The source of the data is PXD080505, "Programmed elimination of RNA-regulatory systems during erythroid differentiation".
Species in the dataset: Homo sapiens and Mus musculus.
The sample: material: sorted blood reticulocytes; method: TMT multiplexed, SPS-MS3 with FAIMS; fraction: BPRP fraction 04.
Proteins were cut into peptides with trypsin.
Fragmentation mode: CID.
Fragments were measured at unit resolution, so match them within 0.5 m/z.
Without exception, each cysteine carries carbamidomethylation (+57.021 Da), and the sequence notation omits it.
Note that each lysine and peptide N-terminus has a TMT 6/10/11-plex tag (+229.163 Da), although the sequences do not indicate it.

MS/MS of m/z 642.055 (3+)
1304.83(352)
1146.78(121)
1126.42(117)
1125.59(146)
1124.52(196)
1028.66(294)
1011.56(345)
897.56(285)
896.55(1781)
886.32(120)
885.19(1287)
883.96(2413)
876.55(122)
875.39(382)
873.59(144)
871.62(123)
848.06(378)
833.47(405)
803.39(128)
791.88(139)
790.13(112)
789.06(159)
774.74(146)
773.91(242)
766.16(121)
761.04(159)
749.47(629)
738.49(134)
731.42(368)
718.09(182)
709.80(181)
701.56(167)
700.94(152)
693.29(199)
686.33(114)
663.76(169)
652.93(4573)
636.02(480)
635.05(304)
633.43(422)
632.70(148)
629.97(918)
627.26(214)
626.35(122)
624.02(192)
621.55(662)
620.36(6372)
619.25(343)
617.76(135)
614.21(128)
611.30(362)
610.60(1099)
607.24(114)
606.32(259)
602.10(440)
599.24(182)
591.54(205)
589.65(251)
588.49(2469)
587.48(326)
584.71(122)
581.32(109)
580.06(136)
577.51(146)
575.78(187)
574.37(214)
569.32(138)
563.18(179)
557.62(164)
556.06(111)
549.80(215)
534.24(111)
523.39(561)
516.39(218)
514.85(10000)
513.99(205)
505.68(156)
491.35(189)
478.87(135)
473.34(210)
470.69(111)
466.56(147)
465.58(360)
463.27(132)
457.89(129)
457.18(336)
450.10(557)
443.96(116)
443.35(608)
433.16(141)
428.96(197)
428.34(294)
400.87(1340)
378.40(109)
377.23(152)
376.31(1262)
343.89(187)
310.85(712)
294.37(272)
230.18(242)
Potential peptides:
1. KVNIDFEPFK (99%)
Calculated mass: 1923.1438 Da
Matched intensity: 61%
Bonds covered: 8 of 9
Measured neutral mass: 1923.143 Da
Order taken from the database: V2-N3
Explained peaks:
514.85: b5^2+
620.36: y3
652.93: b7^2+
588.49: b6^2+
896.55: y5
400.87: b3^2+
376.31: y1
310.85: y3^2+
621.55: y3 isotope
749.47: y4
523.39: y2
731.42: y4-H2O
1304.83: b7
1011.56: y6
587.48: b1
1028.66: b5
897.56: y5 isotope
294.37: b1^2+
377.23: y1 isotope